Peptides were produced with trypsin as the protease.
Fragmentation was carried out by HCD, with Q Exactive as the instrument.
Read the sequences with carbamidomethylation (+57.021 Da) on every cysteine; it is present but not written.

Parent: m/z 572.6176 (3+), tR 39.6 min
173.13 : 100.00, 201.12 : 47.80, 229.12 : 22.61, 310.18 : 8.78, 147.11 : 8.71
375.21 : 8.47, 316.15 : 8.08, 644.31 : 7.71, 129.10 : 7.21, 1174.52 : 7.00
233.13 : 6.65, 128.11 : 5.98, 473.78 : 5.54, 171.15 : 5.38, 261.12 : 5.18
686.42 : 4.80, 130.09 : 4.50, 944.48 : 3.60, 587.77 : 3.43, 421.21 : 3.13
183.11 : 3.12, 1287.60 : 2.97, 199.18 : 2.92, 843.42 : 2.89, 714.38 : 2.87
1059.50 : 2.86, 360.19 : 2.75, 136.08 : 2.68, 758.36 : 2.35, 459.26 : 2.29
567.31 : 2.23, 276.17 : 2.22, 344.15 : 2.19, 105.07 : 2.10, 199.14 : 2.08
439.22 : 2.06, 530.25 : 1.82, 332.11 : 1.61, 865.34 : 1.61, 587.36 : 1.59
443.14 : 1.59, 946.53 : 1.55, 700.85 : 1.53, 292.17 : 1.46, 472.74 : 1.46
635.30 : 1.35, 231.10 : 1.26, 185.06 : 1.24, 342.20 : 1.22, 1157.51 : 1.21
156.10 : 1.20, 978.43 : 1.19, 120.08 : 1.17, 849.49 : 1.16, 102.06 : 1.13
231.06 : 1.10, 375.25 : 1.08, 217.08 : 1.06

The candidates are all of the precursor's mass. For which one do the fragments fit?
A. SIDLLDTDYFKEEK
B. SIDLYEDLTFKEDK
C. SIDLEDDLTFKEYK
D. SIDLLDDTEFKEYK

Final answer: D, SIDLLDDTEFKEYK.

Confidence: high
Peak assignments: 102.06 [immonium E], 120.08 [immonium F], 129.10 [y1-H2O], 130.09 [y1-NH3], 136.08 [immonium Y], 147.11 [y1], 173.13 [a2], 183.11 [b2-H2O], 201.12 [b2], 217.08 [int(DT)], 229.12 [int(ID)], 231.06 [int(DD)], 231.10 [int(TE)], 276.17 [int(FK)], 292.17 [y2-H2O], 310.18 [y2], 316.15 [b3], 332.11 [int(DDT)], 342.20 [int(IDL)], 344.15 [int(LDD)], 421.21 [y3-H2O], 439.22 [y3], 472.74 [y7++], 530.25 [y8++], 567.31 [y4], 587.77 [y9++], 635.30 [y10-H2O++], 644.31 [y10++], 700.85 [y11++], 714.38 [y5], 758.36 [y12++], 843.42 [y6], 944.48 [y7], 1059.50 [y8], 1157.51 [y9-NH3], 1174.52 [y9], 1287.60 [y10]